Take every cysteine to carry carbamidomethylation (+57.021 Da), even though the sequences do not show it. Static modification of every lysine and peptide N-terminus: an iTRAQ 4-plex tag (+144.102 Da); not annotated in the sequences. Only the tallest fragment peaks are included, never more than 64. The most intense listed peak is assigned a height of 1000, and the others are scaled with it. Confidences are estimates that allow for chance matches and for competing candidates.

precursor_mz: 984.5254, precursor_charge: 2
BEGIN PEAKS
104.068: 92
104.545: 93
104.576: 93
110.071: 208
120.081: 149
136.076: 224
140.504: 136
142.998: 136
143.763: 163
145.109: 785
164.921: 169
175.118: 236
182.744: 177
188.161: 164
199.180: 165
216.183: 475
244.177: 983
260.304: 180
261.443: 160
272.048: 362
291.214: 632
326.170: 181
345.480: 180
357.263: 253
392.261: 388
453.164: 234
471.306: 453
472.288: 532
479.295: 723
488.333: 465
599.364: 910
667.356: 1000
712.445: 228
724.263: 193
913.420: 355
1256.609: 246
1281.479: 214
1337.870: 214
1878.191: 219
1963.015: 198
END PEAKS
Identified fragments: 145.109 tag ion; 216.183 a1; 244.177 b1; 291.214 y1; 357.263 b2; 392.261 y2; 471.306 b3; 479.295 y3; 599.364 b4; 667.356 y5; 712.445 b5; 913.420 y7; 1256.609 y10
Proposed peptide: VINQILTEMDGMSTK
How sure: 0.99
Mods: only the fixed ones
Backbone bonds with an ion: 10 of 14
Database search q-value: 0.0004
Protein: Transitional endoplasmic reticulum ATPase (Vcp, Q01853)
Residues: 600-614
Protein's organism: Mus musculus
Precursor neutral mass: 1967.036 Da
Stretches of unproven order: L6-E8, M9-D10, G11-M12

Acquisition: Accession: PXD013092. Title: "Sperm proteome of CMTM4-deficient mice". Sample: Mus musculus. Conditions of this sample: material: sperm; itraq mix: Cmtm4 knockout and wild type. The sample was digested using trypsin. MS instrument: Q Exactive.